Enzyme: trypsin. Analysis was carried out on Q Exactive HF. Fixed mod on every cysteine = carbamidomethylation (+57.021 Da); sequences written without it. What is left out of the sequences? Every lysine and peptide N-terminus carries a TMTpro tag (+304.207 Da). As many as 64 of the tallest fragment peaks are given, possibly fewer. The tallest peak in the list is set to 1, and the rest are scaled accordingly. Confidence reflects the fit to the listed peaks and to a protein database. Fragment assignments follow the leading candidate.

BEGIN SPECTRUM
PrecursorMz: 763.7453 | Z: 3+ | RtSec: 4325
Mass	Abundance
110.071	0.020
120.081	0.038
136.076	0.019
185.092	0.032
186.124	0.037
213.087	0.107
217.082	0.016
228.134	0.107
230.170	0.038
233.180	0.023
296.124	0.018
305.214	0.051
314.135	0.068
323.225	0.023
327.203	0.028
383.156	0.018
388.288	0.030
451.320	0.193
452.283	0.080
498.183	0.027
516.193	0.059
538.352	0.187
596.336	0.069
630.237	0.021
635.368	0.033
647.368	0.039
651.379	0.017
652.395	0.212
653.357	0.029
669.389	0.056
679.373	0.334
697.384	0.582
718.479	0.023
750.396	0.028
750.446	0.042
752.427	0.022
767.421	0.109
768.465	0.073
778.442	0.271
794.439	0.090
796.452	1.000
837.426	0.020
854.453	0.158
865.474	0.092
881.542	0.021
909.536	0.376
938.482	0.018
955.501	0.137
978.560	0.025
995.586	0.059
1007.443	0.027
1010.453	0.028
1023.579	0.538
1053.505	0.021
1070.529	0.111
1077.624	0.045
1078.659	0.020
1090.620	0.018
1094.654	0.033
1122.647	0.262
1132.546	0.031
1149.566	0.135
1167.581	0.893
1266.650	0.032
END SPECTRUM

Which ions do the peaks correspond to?
451.320 (y1) | 538.352 (y2) | 652.395 (y3) | 767.421 (y4) | 854.453 (y5) | 955.501 (y6) | 1070.529 (y7) | 1167.581 (y8) | 1266.650 (y9) | 452.283 (b1) | 596.336 (b3) | 697.384 (b4) | 796.452 (b5) | 909.536 (b6) | 1023.579 (b7) | 1122.647 (b8) | 635.368 (y3-NH3) | 750.396 (y4-NH3) | 837.426 (y5-NH3) | 938.482 (y6-NH3) | 1053.505 (y7-NH3) | 1149.566 (y8-H2O) | 679.373 (b4-H2O) | 778.442 (b5-H2O) | 669.389 (a4) | 881.542 (a6) | 995.586 (a7) | 1094.654 (a8) | 185.092 (internal-PD-CO) | 213.087 (internal-PD) | 217.082 (internal-DT) | 228.134 (internal-LN) | 296.124 (internal-PDT-H2O) | 314.135 (internal-PDT) | 327.203 (internal-VLN) | 516.193 (internal-PDTSD) | 630.237 (internal-PDTSDN) | 120.081 (imm F) | 305.214 (whole tag)

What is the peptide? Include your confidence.
FSGTVLNVPDTSDNSK (prob. 0.99)

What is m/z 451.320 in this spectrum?
At m/z 451.320 the ion is y1, which denotes the last residue (K), charge 1+.

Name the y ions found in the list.
y1, y2, y3, y4, y5, y6, y7, y8 and y9.